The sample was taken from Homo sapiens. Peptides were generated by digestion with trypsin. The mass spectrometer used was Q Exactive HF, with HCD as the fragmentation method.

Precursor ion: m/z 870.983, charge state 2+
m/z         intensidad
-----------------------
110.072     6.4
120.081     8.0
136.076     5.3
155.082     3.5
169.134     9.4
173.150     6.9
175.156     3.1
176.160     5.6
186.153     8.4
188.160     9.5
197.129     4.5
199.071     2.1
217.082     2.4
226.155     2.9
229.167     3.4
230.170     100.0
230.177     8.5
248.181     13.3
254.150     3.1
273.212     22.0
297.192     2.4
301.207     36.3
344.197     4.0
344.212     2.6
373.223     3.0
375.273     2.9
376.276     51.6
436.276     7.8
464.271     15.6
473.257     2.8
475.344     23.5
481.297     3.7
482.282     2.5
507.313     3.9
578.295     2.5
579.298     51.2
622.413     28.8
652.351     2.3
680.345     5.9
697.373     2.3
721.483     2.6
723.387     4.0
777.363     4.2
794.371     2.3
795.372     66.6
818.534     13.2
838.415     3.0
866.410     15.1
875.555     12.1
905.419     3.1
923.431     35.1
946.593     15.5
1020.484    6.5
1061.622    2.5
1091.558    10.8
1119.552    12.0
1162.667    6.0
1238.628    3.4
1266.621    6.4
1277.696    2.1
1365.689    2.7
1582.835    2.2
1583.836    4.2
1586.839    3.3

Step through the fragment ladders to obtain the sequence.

A precursor at m/z 870.983 with charge 2+ means a neutral mass of 1739.951 Da.

The y ions, taken from the C-terminus, build up from water plus a proton (19.018):
y1 376.276: +357.258 = K(+229.16)
y2 475.344: +99.068 = V
y3 622.413: +147.069 = F
y4 721.483: +99.070 = V
y5 818.534: +97.051 = P
y6 875.555: +57.021 = G
y7 946.593: +71.038 = A
y8 1061.622: +115.029 = D
y9 1162.667: +101.045 = T
y10 1277.696: +115.029 = D
Spacing between the final y ion and MH+: 463.26 = possibly A + Y, or F + S, or H + P, after taking off the terminal +229.16 (order not shown)

b series from the N-terminal end, starting value H+ (1.007):
b1 301.207: +300.200 = A with the terminal +229.16
b2 464.271: +163.064 = Y
b3 579.298: +115.027 = D
b4 680.345: +101.047 = T
b5 795.372: +115.027 = D
b6 866.410: +71.038 = A
b7 923.431: +57.021 = G
b8 1020.484: +97.053 = P
b9 1119.552: +99.068 = V
b10 1266.621: +147.069 = F
b11 1365.689: +99.068 = V
From the last b ion to the whole peptide (MH+ - H2O): 357.26 = K(+229.16)

Matched peptide: (+229.16)-AYDTDAGPVFVK(+229.16). Calculated mass: 1739.950 Da.

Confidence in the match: 99%
Assignments:
  120.081 imm F
  136.076 imm Y
  155.082 GP internal
  169.134 PV-CO internal
  197.129 PV internal
  199.071 DT-H2O internal
  217.082 DT internal
  230.170 intact tag
  254.150 GPV internal
  273.212 a1+
  301.207 b1+
  344.197 PVF internal
  376.276 y1+
  436.276 a2+
  464.271 b2+
  475.344 y2+
  579.298 b3+
  622.413 y3+
  652.351 a4+
  680.345 b4+
  721.483 y4+
  777.363 b5-H2O+
  795.372 b5+
  818.534 y5+
  838.415 a6+
  866.410 b6+
  875.555 y6+
  905.419 b7-H2O+
  923.431 b7+
  946.593 y7+
  1020.484 b8+
  1061.622 y8+
  1091.558 a9+
  1119.552 b9+
  1162.667 y9+
  1238.628 a10+
  1266.621 b10+
  1277.696 y10+
  1365.689 b11+